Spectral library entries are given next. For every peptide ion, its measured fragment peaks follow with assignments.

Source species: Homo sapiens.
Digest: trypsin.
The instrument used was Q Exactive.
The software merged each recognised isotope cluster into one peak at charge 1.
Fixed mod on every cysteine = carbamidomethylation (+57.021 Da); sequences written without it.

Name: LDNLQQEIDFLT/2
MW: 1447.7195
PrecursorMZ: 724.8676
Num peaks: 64
120.066 11 y1
120.082 100 immonium F
121.077 5
123.118 5
124.077 8
129.103 6
130.087 6
133.087 45
136.077 7
140.144 19
141.056 8
147.114 5
155.071 26
159.093 9
177.113 9
185.130 6
197.131 5
201.125 7 a2
215.141 12 y2-18
227.105 5
228.136 5
229.120 19 b2
230.079 6
233.152 7 y2
235.109 12
240.100 8
242.152 11
243.136 5
256.094 5
258.110 6
263.105 7
284.141 9
340.153 6
343.164 31 b3
351.170 6
369.144 8
376.189 8 internal IDF
428.255 8 a4
431.210 6
437.240 5
438.282 10
438.611 5
456.247 10 b4
468.213 5
477.236 6 y4-18
482.229 5
509.316 6
584.309 6 b5
594.368 8
596.274 5
597.269 5
614.285 7
620.386 12
647.407 7
695.344 5 b6-17
731.456 8
757.472 9
824.387 10 b7-17
841.412 10 b7
896.559 9
950.480 5
1273.711 7
1317.742 6
1348.738 5
Match confidence: 99%

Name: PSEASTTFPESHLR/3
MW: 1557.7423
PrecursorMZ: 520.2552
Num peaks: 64
120.082 94 immonium F
129.103 8
130.066 2
130.087 4
136.077 7
147.114 5
157.098 6 a2
158.094 2 y1-17
159.078 3 internal AS
159.093 3
167.057 4
167.083 8 b2-18
171.078 3 internal ST-18
175.088 5
175.120 19 y1
185.094 10 b2
189.089 4 internal ST
199.109 8 internal PE-28
217.083 6 internal SE
221.131 2
225.101 6 internal SH
227.104 7 internal PE
248.073 2
251.151 3 internal HL
254.115 3
270.112 3 internal SEA-18
288.121 7 internal SEA
288.205 5 y2
296.126 8 b3-18
299.064 8
300.064 10
314.137 12 b3
319.645 3
324.132 3
325.154 3
338.186 2 internal SHL
385.175 13 b4
416.042 2
423.204 2
425.265 4 y3
436.189 2
451.197 5 internal PESH
454.196 4 b5-18
472.205 6 b5
495.274 2 y4-17
512.298 32 y4
536.290 3
537.232 5
555.247 4 b6-18
564.281 4 internal PESHL
596.252 2
623.337 3 y5-18
636.305 8
638.283 7
641.341 28 y5
656.293 3 b7-18
706.355 9
720.388 2 y6-18
721.368 6 y6-17
725.290 6
735.381 4
738.395 100 y6
885.462 8 y7
986.511 3 y8
Match confidence: 99%